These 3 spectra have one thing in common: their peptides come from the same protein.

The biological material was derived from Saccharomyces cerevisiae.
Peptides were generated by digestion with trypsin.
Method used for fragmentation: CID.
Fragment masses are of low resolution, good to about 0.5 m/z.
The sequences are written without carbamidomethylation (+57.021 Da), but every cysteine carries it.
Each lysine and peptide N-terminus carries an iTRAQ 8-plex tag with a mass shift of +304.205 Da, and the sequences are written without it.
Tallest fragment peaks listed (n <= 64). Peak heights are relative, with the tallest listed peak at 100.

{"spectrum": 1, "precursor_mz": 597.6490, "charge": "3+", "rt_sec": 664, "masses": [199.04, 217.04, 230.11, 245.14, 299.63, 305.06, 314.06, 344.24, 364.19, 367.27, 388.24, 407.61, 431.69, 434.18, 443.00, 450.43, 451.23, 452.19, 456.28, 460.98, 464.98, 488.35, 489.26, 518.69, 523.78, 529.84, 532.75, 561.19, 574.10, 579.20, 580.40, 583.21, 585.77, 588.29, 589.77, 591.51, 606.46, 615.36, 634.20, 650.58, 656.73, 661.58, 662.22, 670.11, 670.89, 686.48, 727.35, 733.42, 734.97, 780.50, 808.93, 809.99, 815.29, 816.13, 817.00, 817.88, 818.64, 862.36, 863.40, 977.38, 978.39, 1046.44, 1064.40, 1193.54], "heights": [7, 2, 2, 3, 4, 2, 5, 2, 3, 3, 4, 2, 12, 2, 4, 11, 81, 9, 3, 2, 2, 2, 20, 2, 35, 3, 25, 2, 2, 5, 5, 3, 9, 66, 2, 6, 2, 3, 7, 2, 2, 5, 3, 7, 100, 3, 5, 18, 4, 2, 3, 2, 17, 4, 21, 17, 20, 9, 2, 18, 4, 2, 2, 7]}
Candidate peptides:
#1 EAEVEDSEFK, 99%
Peak identities:
299.63,y2 2+
364.19,y3 2+
431.69,b5 2+
451.23,y1
452.19,y1 M+1
489.26,b6 2+
523.78,b7-H2O 2+
529.84,y6 2+
532.75,b7 2+
579.20,y7 2+
588.29,b8-H2O 2+
634.20,b3
670.89,b9 2+
727.35,y3
733.42,b4
862.36,b5
863.40,b5 M+1
977.38,b6
978.39,b6 M+1
1046.44,b7-H2O
1064.40,b7
1193.54,b8

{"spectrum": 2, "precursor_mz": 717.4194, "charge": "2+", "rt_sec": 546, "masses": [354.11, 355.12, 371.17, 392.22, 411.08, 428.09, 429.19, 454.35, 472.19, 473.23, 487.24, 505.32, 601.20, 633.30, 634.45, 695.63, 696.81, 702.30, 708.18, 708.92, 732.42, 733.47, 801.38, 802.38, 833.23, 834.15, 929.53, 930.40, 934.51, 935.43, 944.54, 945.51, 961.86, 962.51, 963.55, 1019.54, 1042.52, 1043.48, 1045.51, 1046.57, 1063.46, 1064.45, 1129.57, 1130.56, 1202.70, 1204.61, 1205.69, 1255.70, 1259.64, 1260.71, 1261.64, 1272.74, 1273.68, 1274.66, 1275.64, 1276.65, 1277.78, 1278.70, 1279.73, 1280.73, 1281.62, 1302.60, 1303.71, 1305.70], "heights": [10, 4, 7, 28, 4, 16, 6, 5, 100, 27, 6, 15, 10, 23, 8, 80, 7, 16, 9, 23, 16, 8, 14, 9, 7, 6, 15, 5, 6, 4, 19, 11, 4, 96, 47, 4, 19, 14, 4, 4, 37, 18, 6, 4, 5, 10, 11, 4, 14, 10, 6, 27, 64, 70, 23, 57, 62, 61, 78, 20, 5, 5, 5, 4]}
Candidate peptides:
#1 SIQVTETPVR, 99%
Peak identities:
354.11,y3-NH3
371.17,y3
392.22,b1
454.35,y4-H2O
472.19,y4
473.23,y4 M+1
487.24,b2-H2O
505.32,b2
601.20,y5
633.30,b3
634.45,b3 M+1
702.30,y6
708.18,p-H2O 2+
732.42,b4
733.47,b4 M+1
801.38,y7
929.53,y8
930.40,y8 M+1
934.51,a6
944.54,b6-H2O
945.51,b6-H2O M+1
962.51,b6
963.55,b6 M+1
1042.52,y9
1043.48,y9 M+1
1045.51,b7-H2O
1046.57,b7-NH3
1063.46,b7
1064.45,b7 M+1
1259.64,b9
1260.71,b9 M+1

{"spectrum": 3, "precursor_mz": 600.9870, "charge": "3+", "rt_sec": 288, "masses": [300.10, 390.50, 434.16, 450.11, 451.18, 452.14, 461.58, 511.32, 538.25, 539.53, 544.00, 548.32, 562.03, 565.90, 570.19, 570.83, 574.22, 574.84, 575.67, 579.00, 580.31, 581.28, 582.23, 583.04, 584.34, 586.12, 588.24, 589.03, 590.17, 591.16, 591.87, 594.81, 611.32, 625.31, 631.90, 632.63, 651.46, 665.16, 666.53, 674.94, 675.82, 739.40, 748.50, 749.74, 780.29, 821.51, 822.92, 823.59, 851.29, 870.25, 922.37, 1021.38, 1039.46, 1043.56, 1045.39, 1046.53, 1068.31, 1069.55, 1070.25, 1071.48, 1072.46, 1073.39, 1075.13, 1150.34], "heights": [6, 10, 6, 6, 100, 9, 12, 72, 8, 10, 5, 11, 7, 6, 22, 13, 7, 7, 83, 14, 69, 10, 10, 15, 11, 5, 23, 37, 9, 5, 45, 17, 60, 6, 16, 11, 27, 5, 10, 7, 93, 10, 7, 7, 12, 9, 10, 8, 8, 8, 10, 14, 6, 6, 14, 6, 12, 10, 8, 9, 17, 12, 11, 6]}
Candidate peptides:
#1 ESNSEAVEAEK, 99%
Peak identities:
434.16,b1
451.18,y1
452.14,y1 M+1
461.58,b6 2+
511.32,b7 2+
574.84,y8-H2O 2+
575.67,b8 2+
580.31,y2
581.28,y2 M+1
611.32,b9 2+
631.90,y9-H2O 2+
675.82,b10 2+
780.29,y4
851.29,b5
922.37,b6
1021.38,b7
1150.34,b8

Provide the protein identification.
Coatomer subunit beta' (SEC27, P41811).

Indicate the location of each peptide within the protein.
SIQVTETPVR (50-59), EAEVEDSEFK (840-849), ESNSEAVEAEK (850-860).

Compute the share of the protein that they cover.
3%, that is 31 of 889 residues.